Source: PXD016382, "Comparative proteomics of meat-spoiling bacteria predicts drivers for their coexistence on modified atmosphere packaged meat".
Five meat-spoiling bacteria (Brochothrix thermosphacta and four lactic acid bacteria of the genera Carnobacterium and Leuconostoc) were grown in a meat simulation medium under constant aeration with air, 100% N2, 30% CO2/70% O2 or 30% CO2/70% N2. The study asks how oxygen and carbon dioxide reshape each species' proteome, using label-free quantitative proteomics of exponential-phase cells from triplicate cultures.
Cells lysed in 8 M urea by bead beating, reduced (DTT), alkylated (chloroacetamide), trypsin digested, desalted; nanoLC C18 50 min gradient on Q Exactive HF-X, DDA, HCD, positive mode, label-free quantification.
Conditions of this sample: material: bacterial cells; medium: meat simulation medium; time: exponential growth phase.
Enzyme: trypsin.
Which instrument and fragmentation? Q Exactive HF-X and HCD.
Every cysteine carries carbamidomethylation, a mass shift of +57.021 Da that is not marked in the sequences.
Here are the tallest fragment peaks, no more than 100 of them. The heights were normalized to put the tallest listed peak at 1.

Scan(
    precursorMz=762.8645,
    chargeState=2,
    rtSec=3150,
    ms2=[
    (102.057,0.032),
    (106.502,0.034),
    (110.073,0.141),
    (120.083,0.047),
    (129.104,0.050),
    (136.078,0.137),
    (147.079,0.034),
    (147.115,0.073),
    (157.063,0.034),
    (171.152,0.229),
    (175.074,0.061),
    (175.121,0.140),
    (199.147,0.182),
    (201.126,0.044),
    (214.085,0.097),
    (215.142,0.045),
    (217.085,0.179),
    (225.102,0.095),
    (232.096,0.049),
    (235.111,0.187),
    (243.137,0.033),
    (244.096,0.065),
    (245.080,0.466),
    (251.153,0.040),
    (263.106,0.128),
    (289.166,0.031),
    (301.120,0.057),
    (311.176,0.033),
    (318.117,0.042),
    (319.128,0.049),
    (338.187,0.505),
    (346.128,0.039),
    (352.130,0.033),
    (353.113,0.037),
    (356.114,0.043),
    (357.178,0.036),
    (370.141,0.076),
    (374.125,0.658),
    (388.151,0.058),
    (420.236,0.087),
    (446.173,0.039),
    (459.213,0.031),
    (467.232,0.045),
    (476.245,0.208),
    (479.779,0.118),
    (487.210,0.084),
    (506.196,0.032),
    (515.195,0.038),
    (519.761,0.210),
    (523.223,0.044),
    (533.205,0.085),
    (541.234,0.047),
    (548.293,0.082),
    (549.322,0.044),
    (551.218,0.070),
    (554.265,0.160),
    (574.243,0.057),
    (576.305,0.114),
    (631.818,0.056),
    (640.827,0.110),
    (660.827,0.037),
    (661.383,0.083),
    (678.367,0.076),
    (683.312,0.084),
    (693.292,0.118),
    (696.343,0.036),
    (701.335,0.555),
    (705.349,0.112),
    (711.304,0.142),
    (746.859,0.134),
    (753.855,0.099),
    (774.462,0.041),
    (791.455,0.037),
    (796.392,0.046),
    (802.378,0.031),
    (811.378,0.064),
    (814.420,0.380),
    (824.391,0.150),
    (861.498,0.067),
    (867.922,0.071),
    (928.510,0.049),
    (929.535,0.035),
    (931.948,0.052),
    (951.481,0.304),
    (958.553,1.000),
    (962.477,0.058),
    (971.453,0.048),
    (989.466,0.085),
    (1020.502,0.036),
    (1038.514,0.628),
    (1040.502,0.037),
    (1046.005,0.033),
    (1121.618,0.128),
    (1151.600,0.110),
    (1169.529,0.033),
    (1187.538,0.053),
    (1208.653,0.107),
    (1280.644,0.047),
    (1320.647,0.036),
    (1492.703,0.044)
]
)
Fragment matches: y1 +R = 175.121; y2 +Y = 338.187; y3 +E = 467.232; y4 +S = 554.265; y5 +F = 701.335; y6 +I = 814.420; y7 +H = 951.481; y7(2+) = 476.245; y8 +S = 1038.514; y8(2+) = 519.761; y9 +I = 1151.600; y9(2+) = 576.305; y10 +E = 1280.644; y10(2+) = 640.827; y11(2+) +E = 705.349; b2 +DE = 245.080; b3 +E = 374.125; b4 +I = 487.210; b5 +S = 574.243; b6 +H = 711.304; b7 +I = 824.391; b8 +F = 971.453; b10 +SE = 1187.538; y8-18 = 1020.502; y10-18(2+) = 631.818; y11-18(2+) = 696.343; b3-18 = 356.114; b6-18 = 693.292; b10-18 = 1169.529; a2 = 217.085; a3 = 346.128; a4 = 459.213; a6 = 683.312; a7 = 796.392; p-18(2+) = 753.855; int. IS = 201.126; int. EI-28 = 215.142; int. SH = 225.102; int. FS = 235.111; int. EI = 243.137; int. HI = 251.153; imm. E = 102.057; imm. H = 110.073; imm. F = 120.083; imm. Y = 136.078
Best match: DEEISHIFSEYR - 0.99
Modified residues: none
Elemental formula: C67H97N17O24
Monoisotopic mass: 1523.6892 Da
Precursor mass error: +16.5 ppm
Bonds covered: 11 of 11
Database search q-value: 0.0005
Observed mass: 1523.714 Da
Specificity: one end was not made by the enzyme
Residues the ladder does not order: none